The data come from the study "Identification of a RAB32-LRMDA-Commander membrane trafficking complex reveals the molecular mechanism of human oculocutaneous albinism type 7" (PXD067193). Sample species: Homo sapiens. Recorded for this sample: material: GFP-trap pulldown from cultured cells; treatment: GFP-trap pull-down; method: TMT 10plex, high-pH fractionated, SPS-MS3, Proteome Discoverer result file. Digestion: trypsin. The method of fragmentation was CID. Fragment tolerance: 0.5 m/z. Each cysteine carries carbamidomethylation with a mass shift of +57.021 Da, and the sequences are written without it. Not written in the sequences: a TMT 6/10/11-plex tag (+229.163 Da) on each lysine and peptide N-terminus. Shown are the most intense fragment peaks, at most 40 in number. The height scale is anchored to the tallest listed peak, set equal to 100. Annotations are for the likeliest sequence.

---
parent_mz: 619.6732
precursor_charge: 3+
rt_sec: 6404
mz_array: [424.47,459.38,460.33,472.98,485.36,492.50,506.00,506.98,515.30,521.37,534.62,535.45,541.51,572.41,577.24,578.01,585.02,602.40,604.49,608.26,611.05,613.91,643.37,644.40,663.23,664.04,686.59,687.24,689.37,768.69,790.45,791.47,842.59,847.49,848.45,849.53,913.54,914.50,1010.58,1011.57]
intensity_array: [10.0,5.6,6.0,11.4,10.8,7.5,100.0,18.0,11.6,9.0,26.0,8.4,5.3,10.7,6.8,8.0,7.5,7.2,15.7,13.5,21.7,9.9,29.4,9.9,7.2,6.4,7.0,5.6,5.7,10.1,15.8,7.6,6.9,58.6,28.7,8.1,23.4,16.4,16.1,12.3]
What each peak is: 459.38 = y3+ +HFR; 572.41 = y4+ +I; 913.54 = y7+ +PMI; 1010.58 = y8+ +P; 506.00 = y8++; 534.62 = y9++ +G; 608.26 = y10++ +F; 515.30 = b3+ +GID; 790.45 = b5+ +QF; 847.49 = b6+ +G; 472.98 = b7++ +P; 521.37 = b8++ +P; 768.69 = b12++; 578.01 = b9-H2O++; 643.37 = b4+ or b10++; 613.91 = parent-H2O+++; 791.47 = b5+ M+1; 848.45 = b6+ M+1; 914.50 = y7+ M+1; 1011.57 = y8+ M+1
Suggested sequence: GIDQFGPPMIIHFR
Assignment confidence: almost certain, 99%
Mods: only the fixed ones; Chemical formula: C84[13C]4H134N21[15N]O20S; Error: +0.4 ppm; Cleavages seen: 9 of 13; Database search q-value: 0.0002; Protein: FERM domain-containing protein 6 (FRMD6, Q96NE9); Measured neutral mass: 1855.998 Da; Order taken from the database: G1-D3, M9-I10, F13-R14